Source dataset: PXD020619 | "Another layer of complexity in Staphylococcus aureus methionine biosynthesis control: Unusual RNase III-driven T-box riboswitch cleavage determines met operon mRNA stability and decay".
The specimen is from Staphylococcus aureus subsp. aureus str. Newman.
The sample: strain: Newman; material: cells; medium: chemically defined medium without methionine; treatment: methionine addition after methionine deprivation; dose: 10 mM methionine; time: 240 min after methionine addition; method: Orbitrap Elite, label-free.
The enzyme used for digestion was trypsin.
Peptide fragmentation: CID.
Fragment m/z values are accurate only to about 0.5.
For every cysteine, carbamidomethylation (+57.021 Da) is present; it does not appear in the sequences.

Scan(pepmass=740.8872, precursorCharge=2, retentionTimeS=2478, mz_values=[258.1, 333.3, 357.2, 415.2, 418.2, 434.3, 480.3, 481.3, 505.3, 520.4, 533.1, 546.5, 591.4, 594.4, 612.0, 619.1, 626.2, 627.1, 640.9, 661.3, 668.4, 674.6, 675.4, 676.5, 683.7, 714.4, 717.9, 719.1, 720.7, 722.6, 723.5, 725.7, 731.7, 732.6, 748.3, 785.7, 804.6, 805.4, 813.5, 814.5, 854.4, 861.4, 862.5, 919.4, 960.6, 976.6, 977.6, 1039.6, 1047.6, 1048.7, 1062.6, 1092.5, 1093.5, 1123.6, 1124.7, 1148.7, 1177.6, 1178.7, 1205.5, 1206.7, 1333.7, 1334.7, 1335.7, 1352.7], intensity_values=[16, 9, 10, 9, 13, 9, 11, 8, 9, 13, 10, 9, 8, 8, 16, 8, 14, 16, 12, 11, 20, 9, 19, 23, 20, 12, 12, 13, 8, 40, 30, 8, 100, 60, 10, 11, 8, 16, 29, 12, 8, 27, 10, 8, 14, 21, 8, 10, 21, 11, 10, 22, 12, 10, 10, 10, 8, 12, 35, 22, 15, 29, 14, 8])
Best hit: REEIVSVYATGEK
Match confidence: near certain
PTMs: none
Formula: C64H105N17O23
Monoisotopic mass: 1479.7569 Da
Matched intensity: 39%
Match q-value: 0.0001
Protein match: Uncharacterized protein (NWMN_0983, A0A0H3K810)
Position in protein: 109-121
Protein's organism: Staphylococcus aureus
Precursor neutral mass: 1479.760 Da
What each peak is: prec-H2O++ at 731.7, b11+ at 1205.5, b7+ at 813.5, b12+ at 1334.7, b11+ 13C at 1206.7, b8+ at 976.6, b9+ at 1047.6, y6+ at 668.4, a2+ or y2-H2O+ at 258.1, b12+ 13C at 1335.7, b6+ at 714.4, b7+ 13C at 814.5, y11-NH3+ at 1178.7, b10+ at 1148.7, y5+ at 505.3, y4+ at 434.3, b3+ at 415.2, y3+ at 333.3, y8+ at 854.4, b8+ 13C at 977.6